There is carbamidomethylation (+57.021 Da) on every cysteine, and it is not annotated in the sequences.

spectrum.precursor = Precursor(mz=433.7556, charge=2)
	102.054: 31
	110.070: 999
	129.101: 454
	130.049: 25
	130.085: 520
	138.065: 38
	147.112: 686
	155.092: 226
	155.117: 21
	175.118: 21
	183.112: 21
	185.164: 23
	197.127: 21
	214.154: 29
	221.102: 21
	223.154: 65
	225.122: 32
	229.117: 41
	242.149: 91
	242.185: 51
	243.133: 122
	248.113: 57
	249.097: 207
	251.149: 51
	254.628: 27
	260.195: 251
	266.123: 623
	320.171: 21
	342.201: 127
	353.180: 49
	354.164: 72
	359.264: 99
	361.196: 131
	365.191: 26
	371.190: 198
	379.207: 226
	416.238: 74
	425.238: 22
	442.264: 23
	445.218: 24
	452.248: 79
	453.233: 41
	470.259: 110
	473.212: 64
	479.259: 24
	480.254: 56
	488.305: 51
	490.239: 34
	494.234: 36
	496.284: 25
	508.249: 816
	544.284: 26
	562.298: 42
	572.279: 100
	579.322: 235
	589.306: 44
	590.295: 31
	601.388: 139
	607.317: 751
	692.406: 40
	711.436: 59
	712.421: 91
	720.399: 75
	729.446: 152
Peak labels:
147.11 y1
260.20 y2
359.26 y3
488.31 y4
601.39 y5
729.45 y6
266.12 b2
379.21 b3
508.25 b4
254.63 b4^2
607.32 b5
720.40 b6
129.10 y1-18
130.09 y1-17
242.19 y2-18
711.44 y6-18
712.42 y6-17
248.11 b2-18
249.10 b2-17
361.20 b3-18
490.24 b4-18
589.31 b5-18
590.30 b5-17
480.25 a4
579.32 a5
692.41 a6
214.15 int. QL-28
225.12 int. LE-18
229.12 int. EV
242.15 int. QL
243.13 int. LE
342.20 int. LEV
353.18 int. QLE-18
371.19 int. QLE
470.26 int. QLEV
102.05 imm. E
110.07 imm. H
Ranked matches:
- HQLEVIK	0.99
Mods: none
Theoretical neutral mass: 865.5022 Da
Error: -6.3 ppm
Share of listed intensity explained: 86%
Bonds covered: 6 of 6
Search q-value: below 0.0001
Protein match: Candidate deacetylase Carbohydrate esterase family 14 (Fjoh_4717, A5FAR1)
Organism: Flavobacterium johnsoniae
Observed mass: 865.497 Da
Order taken from the database: none

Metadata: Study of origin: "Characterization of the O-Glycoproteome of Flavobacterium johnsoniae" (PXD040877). Sample: Flavobacterium johnsoniae UW101. Conditions of this sample: strain: UW101; material: soluble fraction; extract: SDS-PAGE gel bands, trypsin digest. Proteolysis: trypsin. MS/MS acquired on Orbitrap Fusion Lumos.